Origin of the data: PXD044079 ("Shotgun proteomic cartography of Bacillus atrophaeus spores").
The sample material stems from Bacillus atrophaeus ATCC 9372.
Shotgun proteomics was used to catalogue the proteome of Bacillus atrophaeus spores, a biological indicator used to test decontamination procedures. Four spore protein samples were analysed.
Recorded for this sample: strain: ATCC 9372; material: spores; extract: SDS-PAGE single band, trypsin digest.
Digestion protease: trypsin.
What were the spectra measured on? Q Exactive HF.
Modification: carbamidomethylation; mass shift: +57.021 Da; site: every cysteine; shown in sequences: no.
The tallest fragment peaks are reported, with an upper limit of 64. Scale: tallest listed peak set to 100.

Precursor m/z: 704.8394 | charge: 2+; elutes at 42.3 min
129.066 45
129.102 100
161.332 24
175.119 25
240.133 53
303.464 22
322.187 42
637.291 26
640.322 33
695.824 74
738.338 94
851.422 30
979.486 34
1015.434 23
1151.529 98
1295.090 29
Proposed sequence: EKGDQITEGEFR
ID confidence: 0.99
Elemental formula: C59H93N17O23
Theoretical neutral mass: 1407.6630 Da
Mass error: +0.9 ppm
Matched intensity: 68%
Cleavages seen: 8 of 11
From protein: Membrane associate hydrolase (BATR1942_10975, A0ABM5LZ84)
Position in protein: 608-619
Assignments: {"y1": 175.119, "b2-H2O": 240.133, "y2": 322.187, "y5": 637.291, "y11++": 640.322, "prec-H2O++": 695.824, "y6": 738.338, "y7": 851.422, "y8": 979.486, "y10": 1151.529}